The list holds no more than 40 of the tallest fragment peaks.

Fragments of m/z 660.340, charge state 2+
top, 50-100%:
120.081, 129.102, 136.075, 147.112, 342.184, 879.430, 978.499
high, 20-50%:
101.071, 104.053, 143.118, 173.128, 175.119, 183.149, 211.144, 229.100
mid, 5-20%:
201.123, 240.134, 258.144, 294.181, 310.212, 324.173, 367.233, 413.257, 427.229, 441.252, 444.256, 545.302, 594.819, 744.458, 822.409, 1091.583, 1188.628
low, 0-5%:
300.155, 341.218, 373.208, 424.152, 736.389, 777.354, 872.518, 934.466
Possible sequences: {"MPIVGYNTPATR": "99%"}
Modifications: none
Molecular formula: C58H94N16O17S
Bond coverage: 8 of 11
Stretches of unproven order: Y6-N7, P9-T11
Labelled peaks: 104.053 = immonium M; 136.075 = immonium Y; 175.119 = y1; 183.149 = int(PI-CO); 211.144 = int(PI); 229.100 = b2; 310.212 = int(PIV); 324.173 = b3-H2O; 342.184 = b3; 367.233 = int(PIVG); 413.257 = a4; 427.229 = y4-NH3; 441.252 = b4; 444.256 = y4; 545.302 = y5; 594.819 = y11^2+; 822.409 = y7; 879.430 = y8; 978.499 = y9; 1091.583 = y10; 1188.628 = y11

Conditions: Proteins were digested with trypsin. The measurements were made on Q Exactive HF.